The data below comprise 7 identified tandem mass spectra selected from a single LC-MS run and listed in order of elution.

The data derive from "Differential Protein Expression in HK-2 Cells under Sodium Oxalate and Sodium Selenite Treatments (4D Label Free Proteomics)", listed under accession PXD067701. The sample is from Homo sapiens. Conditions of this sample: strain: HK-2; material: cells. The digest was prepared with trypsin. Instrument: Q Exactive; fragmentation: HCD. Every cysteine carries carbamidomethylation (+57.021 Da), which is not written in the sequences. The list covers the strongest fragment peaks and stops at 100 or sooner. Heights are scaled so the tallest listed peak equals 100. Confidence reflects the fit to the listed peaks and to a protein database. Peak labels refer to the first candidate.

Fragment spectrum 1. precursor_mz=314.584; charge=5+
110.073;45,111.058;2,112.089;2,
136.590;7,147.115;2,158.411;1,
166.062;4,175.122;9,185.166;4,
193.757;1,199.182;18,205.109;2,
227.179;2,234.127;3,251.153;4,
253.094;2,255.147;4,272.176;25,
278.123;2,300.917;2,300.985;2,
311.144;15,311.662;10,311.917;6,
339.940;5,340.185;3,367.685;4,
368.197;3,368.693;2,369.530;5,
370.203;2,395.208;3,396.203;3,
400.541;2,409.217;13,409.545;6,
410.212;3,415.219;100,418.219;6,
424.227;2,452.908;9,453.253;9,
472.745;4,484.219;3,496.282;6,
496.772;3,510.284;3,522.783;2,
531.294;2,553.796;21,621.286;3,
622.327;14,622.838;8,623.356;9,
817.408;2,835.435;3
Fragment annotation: 175.12 -> y1 +R; 272.18 -> y2 +P; 136.59 -> y2^2; 510.28 -> y4 +TH; 623.36 -> y5 +I; 835.44 -> y7 +PD; 418.22 -> y7^2; 496.28 -> y8^2 +R; 553.80 -> y9^2 +D; 369.53 -> y9^3; 622.33 -> y10^2 +H; 415.22 -> y10^3; 452.91 -> y11^3 +I; 255.15 -> y2-NH3; 409.22 -> y7-H2O^2; 185.17 -> a2; 199.18 -> internal II-CO; 227.18 -> internal II; 251.15 -> internal IH; 253.09 -> internal HD; 484.22 -> internal DRPD; 110.07 -> imm(H); 112.09 -> imm(R-NH3)
Top hit: VIIHDRPDITHPR
Match confidence: very strong
Elemental formula: C69H113N23O19 | Intensity explained: 72% | From protein: SAFB-like transcription modulator (SLTM, Q9NWH9) | Protein positions: 856-868 | Precursor neutral mass: 1567.884 Da | Residues whose order the peaks leave open: V1-I2, P7-D8, T10-H11

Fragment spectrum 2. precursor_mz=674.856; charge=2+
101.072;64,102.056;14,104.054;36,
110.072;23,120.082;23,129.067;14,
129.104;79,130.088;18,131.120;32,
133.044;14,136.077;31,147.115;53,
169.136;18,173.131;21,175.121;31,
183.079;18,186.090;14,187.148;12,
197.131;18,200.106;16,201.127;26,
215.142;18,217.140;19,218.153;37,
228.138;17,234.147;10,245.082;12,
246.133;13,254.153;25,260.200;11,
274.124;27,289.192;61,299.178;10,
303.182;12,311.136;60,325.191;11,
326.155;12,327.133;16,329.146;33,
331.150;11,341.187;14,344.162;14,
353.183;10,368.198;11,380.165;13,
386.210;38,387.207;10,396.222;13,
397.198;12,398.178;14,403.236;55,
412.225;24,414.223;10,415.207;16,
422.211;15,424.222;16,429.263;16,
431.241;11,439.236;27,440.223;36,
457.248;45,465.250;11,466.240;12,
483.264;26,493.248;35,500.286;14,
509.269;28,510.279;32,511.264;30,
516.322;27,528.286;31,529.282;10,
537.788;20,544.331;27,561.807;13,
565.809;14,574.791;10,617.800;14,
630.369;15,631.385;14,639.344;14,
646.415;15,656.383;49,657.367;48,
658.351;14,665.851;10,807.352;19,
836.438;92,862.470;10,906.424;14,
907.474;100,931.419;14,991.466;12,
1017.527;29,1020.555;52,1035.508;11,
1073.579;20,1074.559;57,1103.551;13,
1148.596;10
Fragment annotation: 175.12 -> y1 +R; 303.18 -> y3 +GA; 431.24 -> y4 +Q; 544.33 -> y5 +L; 836.44 -> y7 +YE; 907.47 -> y8 +A; 1020.56 -> y9 +L; 329.15 -> b3 +EAQ; 1103.55 -> b10; 565.81 -> y10-H2O^2; 183.08 -> b2-H2O; 311.14 -> b3-H2O; 424.22 -> b4-H2O; 102.06 -> a1; 665.85 -> p-H2O^2; 101.07 -> imm(Q); 136.08 -> imm(Y)
Top hit: EAQLAYELQGAR
Match confidence: very strong
Elemental formula: C58H93N17O20 | Intensity explained: 25% | From protein: Flotillin-2 (FLOT2, Q14254) | Protein positions: 236-247 | Precursor neutral mass: 1347.697 Da | Residues whose order the peaks leave open: E1-Q3, Y6-E7

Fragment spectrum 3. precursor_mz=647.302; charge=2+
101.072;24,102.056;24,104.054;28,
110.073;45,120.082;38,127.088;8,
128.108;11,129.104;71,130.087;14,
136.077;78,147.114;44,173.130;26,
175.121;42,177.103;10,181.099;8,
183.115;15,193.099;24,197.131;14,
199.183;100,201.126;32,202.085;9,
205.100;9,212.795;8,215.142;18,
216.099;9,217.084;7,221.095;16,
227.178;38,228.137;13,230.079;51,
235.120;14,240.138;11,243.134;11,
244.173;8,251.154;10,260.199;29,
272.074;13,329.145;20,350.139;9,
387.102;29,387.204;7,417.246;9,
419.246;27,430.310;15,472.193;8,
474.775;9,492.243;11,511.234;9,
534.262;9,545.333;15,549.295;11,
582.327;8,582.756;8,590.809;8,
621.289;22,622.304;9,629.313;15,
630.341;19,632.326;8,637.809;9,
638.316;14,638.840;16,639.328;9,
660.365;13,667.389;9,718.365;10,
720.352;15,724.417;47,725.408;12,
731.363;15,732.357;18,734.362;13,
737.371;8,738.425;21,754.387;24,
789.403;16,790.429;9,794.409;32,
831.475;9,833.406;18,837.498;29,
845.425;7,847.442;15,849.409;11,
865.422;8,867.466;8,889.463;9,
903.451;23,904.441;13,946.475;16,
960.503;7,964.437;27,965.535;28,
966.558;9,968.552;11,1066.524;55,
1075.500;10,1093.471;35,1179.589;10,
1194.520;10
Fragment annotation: 175.12 -> y1 +R; 492.24 -> y3 +WM; 621.29 -> y4 +E; 720.35 -> y5 +V; 849.41 -> y6 +E; 964.44 -> y7 +D; 1093.47 -> y8 +E; 1194.52 -> y9 +T; 201.13 -> b2 +VT; 183.12 -> b2-H2O; 173.13 -> a2; 102.06 -> imm(E); 104.05 -> imm(M)
Top hit: VTEDEVEWMR
Match confidence: strong
Elemental formula: C55H84N14O20S | Intensity explained: 16% | From protein: Small ribosomal subunit protein uS9m (MRPS9, P82933) | Protein positions: 356-365 | Precursor neutral mass: 1292.589 Da | Residues whose order the peaks leave open: W8-M9

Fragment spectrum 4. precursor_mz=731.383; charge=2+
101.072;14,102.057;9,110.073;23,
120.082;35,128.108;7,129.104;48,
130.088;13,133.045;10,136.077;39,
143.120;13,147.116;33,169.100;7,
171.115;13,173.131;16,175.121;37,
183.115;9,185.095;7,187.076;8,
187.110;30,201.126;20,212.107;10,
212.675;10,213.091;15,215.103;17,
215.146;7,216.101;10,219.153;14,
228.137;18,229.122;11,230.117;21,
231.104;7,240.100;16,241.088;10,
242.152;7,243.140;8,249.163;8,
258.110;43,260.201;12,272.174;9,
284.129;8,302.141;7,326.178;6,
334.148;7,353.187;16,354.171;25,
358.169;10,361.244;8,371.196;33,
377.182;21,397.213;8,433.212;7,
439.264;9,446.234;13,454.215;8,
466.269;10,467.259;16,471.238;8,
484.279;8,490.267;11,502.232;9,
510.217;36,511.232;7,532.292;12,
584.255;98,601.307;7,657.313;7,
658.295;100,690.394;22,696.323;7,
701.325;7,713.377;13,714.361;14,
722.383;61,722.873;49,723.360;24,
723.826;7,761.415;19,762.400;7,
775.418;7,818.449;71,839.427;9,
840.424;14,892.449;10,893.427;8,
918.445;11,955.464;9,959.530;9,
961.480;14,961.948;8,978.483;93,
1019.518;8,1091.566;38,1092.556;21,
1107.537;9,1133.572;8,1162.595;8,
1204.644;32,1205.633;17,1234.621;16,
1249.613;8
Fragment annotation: 175.12 -> y1 +R; 377.18 -> y3 +SD; 490.27 -> y4 +I; 690.39 -> y6 +SL; 761.42 -> y7 +A; 818.45 -> y8 +G; 978.48 -> y9 +C; 1091.57 -> y10 +L; 1204.64 -> y11 +L; 258.11 -> b2 +QE; 371.20 -> b3 +L; 484.28 -> b4 +L; 701.33 -> b6 +CG; 240.10 -> b2-H2O; 241.09 -> b2-NH3; 353.19 -> b3-H2O; 354.17 -> b3-NH3; 466.27 -> b4-H2O; 467.26 -> b4-NH3; 955.46 -> b9-NH3; 101.07 -> a1; 230.12 -> a2; 722.38 -> p-H2O^2; 722.87 -> p-NH3^2; 216.10 -> internal GAS; 102.06 -> imm(E); 133.05 -> imm(C(cam))
Top hit: QELLCGASLISDR
Match confidence: very strong
Elemental formula: C60H104N18O22S | Intensity explained: 39% | Precursor neutral mass: 1460.751 Da | Residues whose order the peaks leave open: Q1-E2, S8-L9, S11-D12

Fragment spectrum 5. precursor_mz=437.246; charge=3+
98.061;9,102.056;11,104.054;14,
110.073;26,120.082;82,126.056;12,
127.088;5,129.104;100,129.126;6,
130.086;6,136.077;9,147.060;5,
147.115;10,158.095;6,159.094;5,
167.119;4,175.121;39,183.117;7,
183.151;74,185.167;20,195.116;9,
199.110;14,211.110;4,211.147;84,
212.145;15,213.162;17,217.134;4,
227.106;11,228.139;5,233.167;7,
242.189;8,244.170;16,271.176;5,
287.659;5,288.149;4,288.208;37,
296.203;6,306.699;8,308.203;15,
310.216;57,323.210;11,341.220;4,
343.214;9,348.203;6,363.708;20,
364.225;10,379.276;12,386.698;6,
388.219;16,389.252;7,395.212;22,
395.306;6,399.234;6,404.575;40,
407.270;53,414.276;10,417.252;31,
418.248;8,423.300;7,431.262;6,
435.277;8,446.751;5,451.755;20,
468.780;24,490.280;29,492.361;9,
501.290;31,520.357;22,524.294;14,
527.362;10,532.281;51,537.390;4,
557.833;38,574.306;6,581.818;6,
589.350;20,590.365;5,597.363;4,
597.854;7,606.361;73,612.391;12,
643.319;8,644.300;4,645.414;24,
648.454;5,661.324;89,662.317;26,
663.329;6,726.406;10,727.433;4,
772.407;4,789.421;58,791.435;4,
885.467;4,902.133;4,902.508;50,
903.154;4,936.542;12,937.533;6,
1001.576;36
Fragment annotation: 175.12 -> y1 +R; 343.21 -> y3 +AP; 490.28 -> y4 +F; 589.35 -> y5 +V; 726.41 -> y6 +H; 363.71 -> y6^2; 936.54 -> y8 +PL; 468.78 -> y8^2; 581.82 -> y10^2 +PE; 388.22 -> y10^3; 158.10 -> y1-NH3; 524.29 -> y9-H2O^2; 217.13 -> a2; 102.06 -> imm(E); 110.07 -> imm(H); 120.08 -> imm(F)
Top hit: FPEPLHVFAPR
Match confidence: strong
Elemental formula: C64H92N16O14 | Intensity explained: 18% | From protein: DNA (cytosine-5)-methyltransferase 1 (DNMT1, P26358) | Protein positions: 1327-1337 | Precursor neutral mass: 1308.716 Da | Residues whose order the peaks leave open: P2-E3, P4-L5, A9-P10

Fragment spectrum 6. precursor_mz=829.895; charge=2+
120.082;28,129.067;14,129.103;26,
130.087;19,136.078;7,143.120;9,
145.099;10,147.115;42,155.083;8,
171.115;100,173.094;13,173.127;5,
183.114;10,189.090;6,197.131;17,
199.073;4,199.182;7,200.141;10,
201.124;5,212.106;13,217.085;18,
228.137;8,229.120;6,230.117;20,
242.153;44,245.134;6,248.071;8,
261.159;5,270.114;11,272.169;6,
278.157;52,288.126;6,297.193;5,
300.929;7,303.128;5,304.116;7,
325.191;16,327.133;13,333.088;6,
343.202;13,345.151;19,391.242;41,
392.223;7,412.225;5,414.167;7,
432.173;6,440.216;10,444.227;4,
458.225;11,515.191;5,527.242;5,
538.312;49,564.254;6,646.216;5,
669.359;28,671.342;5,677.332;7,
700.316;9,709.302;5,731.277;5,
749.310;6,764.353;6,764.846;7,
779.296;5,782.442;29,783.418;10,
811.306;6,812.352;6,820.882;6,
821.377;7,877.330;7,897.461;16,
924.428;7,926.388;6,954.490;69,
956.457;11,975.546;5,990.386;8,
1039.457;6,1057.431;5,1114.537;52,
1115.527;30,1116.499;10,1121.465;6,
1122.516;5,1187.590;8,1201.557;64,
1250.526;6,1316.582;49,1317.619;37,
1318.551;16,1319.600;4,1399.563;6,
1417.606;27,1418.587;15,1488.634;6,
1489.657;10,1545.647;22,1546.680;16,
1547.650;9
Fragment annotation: 147.12 -> y1 +K; 278.16 -> y2 +M; 391.24 -> y3 +L; 538.31 -> y4 +F; 669.36 -> y5 +M; 782.44 -> y6 +L; 897.46 -> y7 +D; 954.49 -> y8 +G; 1114.54 -> y9 +C; 1201.56 -> y10 +S; 1316.58 -> y11 +D; 1417.61 -> y12 +T; 171.12 -> b2 +IG; 242.15 -> b3 +A; 343.20 -> b4 +T; 458.23 -> b5 +D; 877.33 -> b9; 1121.47 -> b11 +LM; 129.10 -> y1-H2O; 130.09 -> y1-NH3; 700.32 -> y12-H2O^2; 764.35 -> y14-H2O^2; 764.85 -> y14-NH3^2; 325.19 -> b4-H2O; 440.22 -> b5-H2O; 527.24 -> b6-H2O; 1250.53 -> b12-H2O; 143.12 -> a2; 820.88 -> p-H2O^2; 821.38 -> p-NH3^2; 129.07 -> internal GA; 145.10 -> internal AT-CO; 155.08 -> internal AT-H2O; 173.09 -> internal AT; 189.09 -> internal TD-CO; 199.07 -> internal TD-H2O; 201.12 -> internal DL-CO; 212.11 -> internal GAT-H2O; 217.09 -> internal TD; 229.12 -> internal DL; 230.12 -> internal GAT; 245.13 -> internal LM; 248.07 -> internal SC; 304.12 -> internal TDS; 333.09 -> internal CGD; 120.08 -> imm(F)
Top hit: IGATDSCGDLMFLMK
Match confidence: very strong
Elemental formula: C70H115N17O23S3 | Intensity explained: 67% | From protein: Chromobox protein homolog 5 (CBX5, P45973) | Protein positions: 127-141 | Precursor neutral mass: 1657.775 Da | Residues whose order the peaks leave open: I1-G2

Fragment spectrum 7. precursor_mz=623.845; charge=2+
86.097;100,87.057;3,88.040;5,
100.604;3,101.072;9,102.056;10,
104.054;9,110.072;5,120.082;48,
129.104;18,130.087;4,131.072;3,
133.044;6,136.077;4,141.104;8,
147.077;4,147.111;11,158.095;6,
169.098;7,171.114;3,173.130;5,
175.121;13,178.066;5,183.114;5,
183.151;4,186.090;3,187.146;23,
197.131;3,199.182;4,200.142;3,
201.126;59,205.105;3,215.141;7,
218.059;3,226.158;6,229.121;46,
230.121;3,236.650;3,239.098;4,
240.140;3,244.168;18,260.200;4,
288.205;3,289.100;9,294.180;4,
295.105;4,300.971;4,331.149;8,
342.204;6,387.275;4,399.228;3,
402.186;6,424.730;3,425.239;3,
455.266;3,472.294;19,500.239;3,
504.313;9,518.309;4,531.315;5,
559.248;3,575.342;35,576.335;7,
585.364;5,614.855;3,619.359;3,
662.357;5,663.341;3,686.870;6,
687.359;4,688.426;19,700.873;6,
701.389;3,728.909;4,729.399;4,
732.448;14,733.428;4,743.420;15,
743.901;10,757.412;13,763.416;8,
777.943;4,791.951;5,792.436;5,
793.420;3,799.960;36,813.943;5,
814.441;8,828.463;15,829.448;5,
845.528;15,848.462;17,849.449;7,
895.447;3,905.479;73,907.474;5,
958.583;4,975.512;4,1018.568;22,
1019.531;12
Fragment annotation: 175.12 -> y1 +R; 288.21 -> y2 +I; 387.28 -> y3 +V; 518.31 -> y4 +M; 575.34 -> y5 +G; 688.43 -> y6 +L; 848.46 -> y7 +C; 424.73 -> y7^2; 905.48 -> y8 +G; 1018.57 -> y9 +L; 229.12 -> b2 +DL; 342.20 -> b3 +L; 399.23 -> b4 +G; 559.25 -> b5 +C; 158.10 -> y1-NH3; 88.04 -> a1; 201.13 -> a2; 171.11 -> internal LG; 331.15 -> internal LGC; 86.10 -> imm(L/I); 104.05 -> imm(M); 133.04 -> imm(C(cam))
Top hit: DLLGCLGMVIR
Match confidence: very strong
Elemental formula: C53H95N15O15S2 | Intensity explained: 44% | From protein: G-protein coupled receptor 143 (GPR143, P51810) | Protein positions: 78-88 | Precursor neutral mass: 1245.675 Da | Residues whose order the peaks leave open: D1-L2